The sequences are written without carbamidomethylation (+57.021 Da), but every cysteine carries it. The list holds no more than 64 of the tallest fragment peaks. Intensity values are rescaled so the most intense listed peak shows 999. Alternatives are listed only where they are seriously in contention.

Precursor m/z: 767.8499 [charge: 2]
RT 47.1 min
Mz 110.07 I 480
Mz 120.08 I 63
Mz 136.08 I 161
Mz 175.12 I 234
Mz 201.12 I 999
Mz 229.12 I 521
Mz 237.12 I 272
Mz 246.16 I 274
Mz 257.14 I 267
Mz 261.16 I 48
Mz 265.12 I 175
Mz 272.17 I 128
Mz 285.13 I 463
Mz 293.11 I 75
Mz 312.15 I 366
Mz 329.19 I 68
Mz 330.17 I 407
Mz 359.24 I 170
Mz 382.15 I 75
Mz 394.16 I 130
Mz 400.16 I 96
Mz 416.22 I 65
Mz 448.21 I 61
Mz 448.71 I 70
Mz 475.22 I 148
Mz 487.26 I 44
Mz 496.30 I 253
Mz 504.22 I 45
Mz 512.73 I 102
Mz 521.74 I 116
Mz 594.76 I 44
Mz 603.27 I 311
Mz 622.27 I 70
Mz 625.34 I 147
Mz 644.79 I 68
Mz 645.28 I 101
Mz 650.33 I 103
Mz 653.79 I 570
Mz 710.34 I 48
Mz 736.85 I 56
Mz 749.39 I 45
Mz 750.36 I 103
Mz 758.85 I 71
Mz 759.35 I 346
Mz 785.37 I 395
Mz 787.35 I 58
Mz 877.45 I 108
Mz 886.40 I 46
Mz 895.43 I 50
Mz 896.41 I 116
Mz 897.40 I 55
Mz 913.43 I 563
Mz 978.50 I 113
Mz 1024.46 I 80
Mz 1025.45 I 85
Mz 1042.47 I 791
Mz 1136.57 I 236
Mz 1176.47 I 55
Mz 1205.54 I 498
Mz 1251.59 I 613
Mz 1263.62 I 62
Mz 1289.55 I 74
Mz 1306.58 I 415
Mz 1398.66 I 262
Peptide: DITYEQCEHLAR [99%]
Modifications: only the fixed ones
Elemental formula: C64H99N19O23S
Precursor mass error: -1.9 ppm
Bond coverage: 11 of 11
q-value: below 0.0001
Measured neutral mass: 1533.685 Da
Residues whose order the peaks leave open: none
Ion assignments: {"a2+": 201.12, "y8+": 1042.47, "y10++": 653.79, "y7+": 913.43, "b2+": 229.12, "y9+": 1205.54, "Imm-H": 110.07, "y10+": 1306.58, "b3+": 330.17, "y6+": 785.37, "b3-H2O+": 312.15, "y9++": 603.27, "y2+": 246.16, "TY-CO internal": 237.12, "y4+": 496.30, "y1+": 175.12, "TY internal": 265.12, "y3+": 359.24, "Imm-Y": 136.08, "b4-H2O+": 475.22, "y5+": 625.34, "TYE internal": 394.16, "y7-NH3+": 896.41, "y8++": 521.74, "y8-H2O++": 512.73, "y10-H2O++ isotope": 645.28, "y8-NH3+": 1025.45, "y8-H2O+": 1024.46, "YE internal": 293.11, "b10+": 1289.55, "prec-H2O++": 758.85, "y7-NH3++": 448.71, "b5+": 622.27, "y10-H2O++": 644.79, "y7-H2O++": 448.21, "b9+": 1176.47, "y11++": 710.34, "y9-NH3++": 594.76}
Further peaks fit a co-eluting peptide: HFDGTTGAVYASPGR, charge 2, m/z 768.36; its peaks: b2+ 285.13, y3+ 329.19, b3+ 400.16, y4+ 416.22, y5+ 487.26, y6+ 650.33, y7+ 749.39, y9+ 877.45, b9+ 886.40, y10+ 978.50, y12+ 1136.57, y13+ 1251.59, y14+ 1398.66

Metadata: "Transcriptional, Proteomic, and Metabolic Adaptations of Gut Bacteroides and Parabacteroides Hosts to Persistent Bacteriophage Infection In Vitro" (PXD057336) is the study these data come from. The protease used was trypsin. Fragmentation was carried out by HCD, with Orbitrap Exploris 480 as the instrument.